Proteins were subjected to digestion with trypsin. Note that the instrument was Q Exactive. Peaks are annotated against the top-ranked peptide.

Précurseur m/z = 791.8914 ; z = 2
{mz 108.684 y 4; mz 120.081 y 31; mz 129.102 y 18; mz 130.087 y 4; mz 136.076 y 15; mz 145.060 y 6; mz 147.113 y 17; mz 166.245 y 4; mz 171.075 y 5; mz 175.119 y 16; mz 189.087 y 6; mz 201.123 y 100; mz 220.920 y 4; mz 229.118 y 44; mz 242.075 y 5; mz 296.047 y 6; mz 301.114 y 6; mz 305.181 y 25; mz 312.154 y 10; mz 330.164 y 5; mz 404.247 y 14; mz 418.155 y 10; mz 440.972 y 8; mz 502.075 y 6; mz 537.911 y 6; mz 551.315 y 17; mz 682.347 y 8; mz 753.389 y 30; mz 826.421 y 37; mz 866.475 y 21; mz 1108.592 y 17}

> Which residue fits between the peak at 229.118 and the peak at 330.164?
The peaks are 101.046 apart, matching threonine (T) with residue mass 101.048.

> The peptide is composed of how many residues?
15 residues.

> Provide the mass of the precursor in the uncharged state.
Computed: 1581.768 Da. Method: (m/z − 1.00728) × 2.

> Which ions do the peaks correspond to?
147.113 -> y1 +K, 305.181 -> y3 +SA, 404.247 -> y4 +V, 551.315 -> y5 +F, 682.347 -> y6 +M, 753.389 -> y7 +A, 866.475 -> y8 +I, 229.118 -> b2 +DL, 330.164 -> b3 +T, 129.102 -> y1-H2O, 130.087 -> y1-NH3, 312.154 -> b3-H2O, 201.123 -> a2, 171.075 -> TS-H2O internal, 189.087 -> TS internal, 301.114 -> NDA internal, 418.155 -> TSND internal, 120.081 -> immonium F

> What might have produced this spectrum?
DLTSNDAIAMFVSAK, probability 99%

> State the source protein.
Extracellular solute-binding protein (HMPREF9195_02353, A0AA87TFF8, Treponema medium), residues 268 to 282.